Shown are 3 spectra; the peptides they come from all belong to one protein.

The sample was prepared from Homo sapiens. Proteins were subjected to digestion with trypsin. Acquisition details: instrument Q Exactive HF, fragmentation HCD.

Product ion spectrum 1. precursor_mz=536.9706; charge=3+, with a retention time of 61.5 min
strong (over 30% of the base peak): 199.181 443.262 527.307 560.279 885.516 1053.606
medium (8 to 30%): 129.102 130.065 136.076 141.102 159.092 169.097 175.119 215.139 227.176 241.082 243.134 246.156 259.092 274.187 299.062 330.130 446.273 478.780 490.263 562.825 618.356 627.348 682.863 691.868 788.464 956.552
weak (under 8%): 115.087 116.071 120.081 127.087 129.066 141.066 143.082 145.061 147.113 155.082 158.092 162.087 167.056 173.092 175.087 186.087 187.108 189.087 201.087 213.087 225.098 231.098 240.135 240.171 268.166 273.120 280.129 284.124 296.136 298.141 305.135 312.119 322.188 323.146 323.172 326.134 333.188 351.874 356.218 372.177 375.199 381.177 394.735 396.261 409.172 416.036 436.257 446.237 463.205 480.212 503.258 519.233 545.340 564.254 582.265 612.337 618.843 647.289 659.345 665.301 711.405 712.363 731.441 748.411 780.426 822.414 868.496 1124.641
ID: IIEEAPAPGIKSEVR (firm)
Fragment assignments: 443.262 is y8^2 | 199.181 is a2 | 885.516 is y8 | 527.307 is y10^2 | 1053.606 is y10 | 227.176 is b2 | 562.825 is y11^2 | 274.187 is y2 | 691.868 is y13^2 | 259.092 is internal EE | 169.097 is internal AP | 618.356 is y5 | 175.119 is y1 | 956.552 is y9 | 141.102 is internal AP-28 | 682.863 is y13-18^2 | 478.780 is y9^2 | 490.263 is y4 | 243.134 is internal IE | 241.082 is internal EE-18 | 215.139 is internal IE-28 | 788.464 is y7 | 627.348 is y12^2 | 330.130 is internal EEA | 231.098 is internal EE-28 | 372.177 is internal IEE | 312.119 is internal EEA-18 | 155.082 is internal PG | 1124.641 is y11 | 240.135 is internal APA | 268.166 is internal PGI | 158.092 is y1-17 | 748.411 is y14^2 | 201.087 is internal EA | 612.337 is internal PGIKSE | 731.441 is y6 | 173.092 is internal EA-28 | 396.261 is internal PGIK | 868.496 is y8-17 | 394.735 is y7^2 | 356.218 is b3 | 280.129 is internal EAP-18 | 298.141 is internal EAP | 127.087 is internal PG-28 | 323.172 is internal PAPG | 436.257 is internal PAPGI

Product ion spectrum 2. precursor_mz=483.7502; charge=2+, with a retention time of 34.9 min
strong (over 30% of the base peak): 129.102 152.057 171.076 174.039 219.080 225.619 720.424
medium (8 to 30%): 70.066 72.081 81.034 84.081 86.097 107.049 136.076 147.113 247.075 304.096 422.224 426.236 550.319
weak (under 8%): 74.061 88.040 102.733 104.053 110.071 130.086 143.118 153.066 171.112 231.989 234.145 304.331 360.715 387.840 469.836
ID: DMGIKSTSK (firm)
Fragment assignments: 219.080 is a2 | 720.424 is y7 | 129.102 is y1-18 | 84.081 is immonium K-17 | 304.096 is b3 | 550.319 is y5 | 422.224 is y4 | 86.097 is immonium L/I | 247.075 is b2 | 147.113 is y1 | 426.236 is y8^2 | 130.086 is y1-17 | 360.715 is y7^2 | 104.053 is immonium M | 88.040 is a1 | 234.145 is y2 | 74.061 is immonium T

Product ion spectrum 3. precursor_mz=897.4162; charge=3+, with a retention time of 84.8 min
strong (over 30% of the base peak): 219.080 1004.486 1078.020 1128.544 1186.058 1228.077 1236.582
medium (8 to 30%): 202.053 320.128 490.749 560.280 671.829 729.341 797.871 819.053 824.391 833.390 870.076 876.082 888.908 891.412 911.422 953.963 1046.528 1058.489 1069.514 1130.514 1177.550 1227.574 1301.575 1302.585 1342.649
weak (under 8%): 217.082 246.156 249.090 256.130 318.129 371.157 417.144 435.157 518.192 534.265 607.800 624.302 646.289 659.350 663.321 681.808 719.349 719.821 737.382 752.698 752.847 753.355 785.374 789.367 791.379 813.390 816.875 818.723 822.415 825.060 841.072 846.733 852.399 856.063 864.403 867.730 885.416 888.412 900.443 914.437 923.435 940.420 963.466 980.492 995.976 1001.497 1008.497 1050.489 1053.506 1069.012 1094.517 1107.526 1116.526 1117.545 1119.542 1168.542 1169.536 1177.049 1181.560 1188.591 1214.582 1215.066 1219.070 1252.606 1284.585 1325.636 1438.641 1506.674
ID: AM[Oxidation]TDTFTLQAHDQFSPFSSSSGRR (firm)
Fragment assignments: 1236.582 is y22^2 | 1004.486 is y18^2 | 1128.544 is y20^2 | 1078.020 is y19^2 | 1186.058 is y21^2 | 219.080 is b2 | 1228.077 is y22-17^2 | 833.390 is y15^2 | 953.963 is y17^2 | 876.082 is p-64^3 | 1342.649 is y12 | 671.829 is y12^2 | 797.871 is y14^2 | 1227.574 is y22-18^2 | 1177.550 is y21-17^2 | 824.391 is y15-18^2 | 888.908 is y16-17^2 | 1301.575 is y23-17^2 | 729.341 is y13^2 | 490.749 is y9^2 | 891.412 is p-18^3 | 320.128 is b3 | 1069.514 is y19-17^2 | 534.265 is y10^2 | 1214.582 is y11 | 1177.049 is y21-18^2 | 1119.542 is y20-18^2 | 256.130 is b3-64 | 995.976 is y18-17^2 | 318.129 is internal TDT | 888.412 is y16-18^2 | 1069.012 is y19-18^2 | 1325.636 is y12-17 | 719.349 is y7-17 | 435.157 is b4 | 1050.489 is y10-17 | 663.321 is y12-17^2 | 217.082 is internal TD | 980.492 is y9 | 963.466 is y9-17 | 607.800 is y11^2 | 789.367 is y14-17^2 | 1284.585 is b12-64 | 249.090 is internal M[Oxidation]T | 518.192 is b5-18 | 371.157 is b4-64 | 417.144 is b4-18

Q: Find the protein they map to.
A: Methylcrotonoyl-CoA carboxylase subunit alpha, mitochondrial (MCCC1, Q96RQ3).

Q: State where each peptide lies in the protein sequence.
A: DMGIKSTSK (159-167), IIEEAPAPGIKSEVR (285-299), AMTDTFTLQAHDQFSPFSSSSGRR (521-544).

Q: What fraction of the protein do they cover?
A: 48 of 725 residues; coverage 7%.